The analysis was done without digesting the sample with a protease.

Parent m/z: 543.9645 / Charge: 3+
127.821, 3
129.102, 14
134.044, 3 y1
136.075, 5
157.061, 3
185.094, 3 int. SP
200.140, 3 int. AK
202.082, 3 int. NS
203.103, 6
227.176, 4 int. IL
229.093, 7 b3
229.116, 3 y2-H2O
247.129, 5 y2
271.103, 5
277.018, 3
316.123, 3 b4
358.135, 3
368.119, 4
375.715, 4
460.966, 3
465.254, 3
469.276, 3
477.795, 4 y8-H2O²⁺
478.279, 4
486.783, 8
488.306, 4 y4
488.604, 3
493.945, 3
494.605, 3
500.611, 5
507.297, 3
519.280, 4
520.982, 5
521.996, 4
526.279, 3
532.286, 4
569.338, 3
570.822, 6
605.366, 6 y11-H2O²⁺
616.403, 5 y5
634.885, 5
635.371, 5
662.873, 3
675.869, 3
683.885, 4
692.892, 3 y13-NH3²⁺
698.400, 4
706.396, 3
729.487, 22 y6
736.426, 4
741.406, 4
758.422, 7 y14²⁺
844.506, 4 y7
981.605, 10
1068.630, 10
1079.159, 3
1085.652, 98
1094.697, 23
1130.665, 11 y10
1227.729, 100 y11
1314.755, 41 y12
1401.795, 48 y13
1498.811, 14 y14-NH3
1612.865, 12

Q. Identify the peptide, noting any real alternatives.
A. GGNSSPSAKDIKKILD
ID confidence: 99%

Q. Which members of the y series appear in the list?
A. y1, y2, y4, y5, y6, y7, y10, y11, y12, y13 and y14.

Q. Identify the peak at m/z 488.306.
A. The ion y4 accounts for m/z 488.306: the last 4 residues (KILD), charge 1+.

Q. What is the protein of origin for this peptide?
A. Large ribosomal subunit protein P2 (RPLP2, P05387), residues 13 to 28.